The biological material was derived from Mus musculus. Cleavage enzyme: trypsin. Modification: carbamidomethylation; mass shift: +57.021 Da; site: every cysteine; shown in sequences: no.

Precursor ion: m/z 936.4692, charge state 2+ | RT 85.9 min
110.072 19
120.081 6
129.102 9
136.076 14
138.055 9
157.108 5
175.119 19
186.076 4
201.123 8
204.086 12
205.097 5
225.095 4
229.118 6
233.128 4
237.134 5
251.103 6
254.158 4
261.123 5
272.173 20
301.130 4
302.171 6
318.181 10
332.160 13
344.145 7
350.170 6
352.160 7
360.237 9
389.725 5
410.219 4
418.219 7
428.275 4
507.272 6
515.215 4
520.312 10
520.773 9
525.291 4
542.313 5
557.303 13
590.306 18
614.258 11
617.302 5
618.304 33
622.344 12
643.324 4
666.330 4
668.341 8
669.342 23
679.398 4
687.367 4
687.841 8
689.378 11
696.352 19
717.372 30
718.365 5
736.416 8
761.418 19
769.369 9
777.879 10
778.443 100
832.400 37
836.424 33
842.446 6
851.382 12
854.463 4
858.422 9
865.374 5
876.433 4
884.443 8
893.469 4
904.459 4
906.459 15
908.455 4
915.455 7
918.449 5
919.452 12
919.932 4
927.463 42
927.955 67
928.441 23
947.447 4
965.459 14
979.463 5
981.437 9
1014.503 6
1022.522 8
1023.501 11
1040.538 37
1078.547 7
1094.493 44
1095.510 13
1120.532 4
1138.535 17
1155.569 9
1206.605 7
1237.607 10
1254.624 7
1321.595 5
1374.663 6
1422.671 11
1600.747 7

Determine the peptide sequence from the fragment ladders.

The 2+ precursor at m/z 936.4692 corresponds to a neutral mass of 1870.924 Da.

y ions read from the C-terminal end; the starting point is water plus a proton (19.018):
y1 175.119: +156.101 = R
y2 272.173: +97.054 = P
y3 428.275: +156.102 = R
y4 542.313: +114.038 = N
y6 778.443: +236.130 = perhaps H + V (order unknown)
y7 893.469: +115.026 = D
y8 1040.538: +147.069 = F
y9 1155.569: +115.031 = D
y10 1254.624: +99.055 = V
Intact peptide (MH+) less the final y ion: 617.31 = a gap, left open

b ladder as read from the N-terminus, with a proton (1.007) as the base:
b2 205.097: +204.090 = perhaps F + G (order unknown)
b3 318.181: +113.084 = L/I
b5 618.304: +300.123 = perhaps H + Y, or N + W (order unknown)
b6 717.372: +99.068 = V
b7 832.400: +115.028 = D
b8 979.463: +147.063 = F
b9 1094.493: +115.030 = D

Partial sequence: [204.090]L[300.123]VDFD[236.130]NRPR. Any L could be I.

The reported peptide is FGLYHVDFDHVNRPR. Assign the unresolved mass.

Gap 204.090 -> FG (204.090)
Gap 300.123 -> YH (300.122)
Gap 236.130 -> HV (236.127)
Whole peptide: calculated 1870.923 Da, measured 1870.924.

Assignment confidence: firm, 99%
Peak annotations: y1 (175.119), y2 (272.173), y3 (428.275), y4 (542.313), y6 (778.443), y7 (893.469), y8 (1040.538), y8++ (520.773), y9 (1155.569), y10 (1254.624), y11++ (696.352), y12++ (777.879), b2 (205.097), b3 (318.181), b5 (618.304), b6 (717.372), b7 (832.400), b8 (979.463), b9 (1094.493), y1-H2O (157.108), y4-NH3 (525.291), y6-NH3 (761.418), y8-H2O (1022.522), y8-NH3 (1023.501), y9-NH3 (1138.535), y10-NH3 (1237.607), y11-NH3 (1374.663), y11-NH3++ (687.841), y12-NH3++ (769.369), a5 (590.306), a6 (689.378), precursor-H2O++ (927.463), precursor-NH3++ (927.955), internal HV (237.134), internal YH (301.130), internal HVD (352.160), H immonium (110.072), F immonium (120.081), Y immonium (136.076)